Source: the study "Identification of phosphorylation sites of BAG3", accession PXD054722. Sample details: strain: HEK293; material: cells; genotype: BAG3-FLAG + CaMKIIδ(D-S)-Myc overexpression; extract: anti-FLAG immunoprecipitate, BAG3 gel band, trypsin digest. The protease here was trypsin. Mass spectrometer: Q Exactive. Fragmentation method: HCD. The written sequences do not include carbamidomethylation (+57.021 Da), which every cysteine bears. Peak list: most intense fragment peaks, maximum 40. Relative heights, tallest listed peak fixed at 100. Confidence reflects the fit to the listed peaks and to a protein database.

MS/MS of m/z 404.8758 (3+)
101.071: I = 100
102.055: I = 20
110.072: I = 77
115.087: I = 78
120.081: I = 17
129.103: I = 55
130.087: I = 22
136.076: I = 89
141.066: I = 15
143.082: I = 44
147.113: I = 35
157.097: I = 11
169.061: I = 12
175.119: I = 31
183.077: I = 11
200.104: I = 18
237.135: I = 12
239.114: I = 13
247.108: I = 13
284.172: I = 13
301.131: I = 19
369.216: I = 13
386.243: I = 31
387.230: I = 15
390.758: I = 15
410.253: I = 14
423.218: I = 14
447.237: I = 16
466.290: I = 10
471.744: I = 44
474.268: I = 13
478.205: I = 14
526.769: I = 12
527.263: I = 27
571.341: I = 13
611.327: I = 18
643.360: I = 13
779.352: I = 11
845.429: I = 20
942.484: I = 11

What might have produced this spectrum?
AAQPSFHQAQK - 0.99

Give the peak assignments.
101.07	immonium Q
110.07	immonium H
115.09	a(2)
120.08	immonium F
129.10	y(1)-H2O
130.09	y(1)-NH3
143.08	b(2)
147.11	y(1)
200.10	int AQ
423.22	y(7)(2+)
471.74	y(8)(2+)
474.27	y(4)
526.77	y(9)-H2O(2+)
527.26	y(9)-NH3(2+)
611.33	y(5)
845.43	y(7)
942.48	y(8)

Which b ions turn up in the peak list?
b2.

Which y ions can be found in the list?
y1, y4, y5, y7 and y8.